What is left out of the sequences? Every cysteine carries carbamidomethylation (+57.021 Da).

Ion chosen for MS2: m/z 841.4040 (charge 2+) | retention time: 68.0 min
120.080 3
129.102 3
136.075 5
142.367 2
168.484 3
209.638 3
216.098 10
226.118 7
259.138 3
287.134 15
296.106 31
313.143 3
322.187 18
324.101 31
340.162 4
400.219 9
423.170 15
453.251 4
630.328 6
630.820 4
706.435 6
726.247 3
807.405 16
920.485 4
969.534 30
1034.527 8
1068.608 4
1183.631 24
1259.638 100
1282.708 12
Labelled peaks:
mz,ion
322.187,y2
807.405,y7
920.485,y8
1034.527,y9
1259.638,y11
630.328,y11^2
324.101,b2
423.170,b3
296.106,a2
226.118,int. PQ
340.162,int. PQN
120.080,immonium F
136.075,immonium Y
Top candidate: CYVPQNLGEALDFR
Posterior probability: 90%
Modifications: only the fixed ones; Precursor error: +0.3 ppm; Bond coverage: 6 of 13; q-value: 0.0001; Protein: Actin-like protein 8 (ACTL8, Q9H568); Position in protein: 212-225; Protein's organism: Homo sapiens; Observed mass: 1680.793 Da; Residues whose order the peaks leave open: C1-Y2, P4-Q5, G8-D12, F13-R14

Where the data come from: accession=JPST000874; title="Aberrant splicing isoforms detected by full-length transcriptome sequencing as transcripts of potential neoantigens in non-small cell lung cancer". Sample organism: Homo sapiens. The sample: material: cultured cells; health: non-small cell lung cancer; strain: VMRC-LCD; extract: tryptic peptides, SCX-StageTip fractionated. Protease: trypsin. Spectra were acquired on Orbitrap Fusion Lumos.